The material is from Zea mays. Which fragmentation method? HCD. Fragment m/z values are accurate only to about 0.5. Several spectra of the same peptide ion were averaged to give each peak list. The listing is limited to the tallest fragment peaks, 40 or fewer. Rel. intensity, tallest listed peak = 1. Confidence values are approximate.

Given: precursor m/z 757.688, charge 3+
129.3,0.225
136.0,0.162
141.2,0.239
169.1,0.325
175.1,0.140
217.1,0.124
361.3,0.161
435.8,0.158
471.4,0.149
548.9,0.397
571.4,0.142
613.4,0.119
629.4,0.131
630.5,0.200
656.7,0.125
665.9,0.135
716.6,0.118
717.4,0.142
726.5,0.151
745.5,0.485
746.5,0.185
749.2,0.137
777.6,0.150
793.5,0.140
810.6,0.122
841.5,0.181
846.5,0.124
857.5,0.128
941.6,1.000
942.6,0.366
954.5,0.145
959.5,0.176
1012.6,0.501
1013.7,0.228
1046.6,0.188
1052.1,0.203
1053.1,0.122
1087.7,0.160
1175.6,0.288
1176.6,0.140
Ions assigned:
y1+ +R	175.1
y2+ +W	361.3
y6+	745.5
y8+ +PV	941.6
y8++	471.4
y9+ +A	1012.6
y10+ +Y	1175.6
y18++	1052.1
y19++ +A	1087.7
b2+ +PA	169.1
b7+	717.4
b8+ +E	846.5
b9+ +L	959.5
b10++ +H	548.9
b11++ +Y	630.5
b12++ +A	665.9
a2+	141.2
Y immonium	136.0
y6+ isotope	746.5
y8+ isotope	942.6
y9+ isotope	1013.7
y10+ isotope	1176.6
Proposed sequence: PATC[+57.0215]TADELHYAPVPGTEWR [99%]
PTMs: carbamidomethylation on C4
Elemental formula: C100H147N27O32S
Explained intensity: 69%
Cleavages seen: 11 of 19
Order taken from the database: T3-D7, P13-V14, P15-E18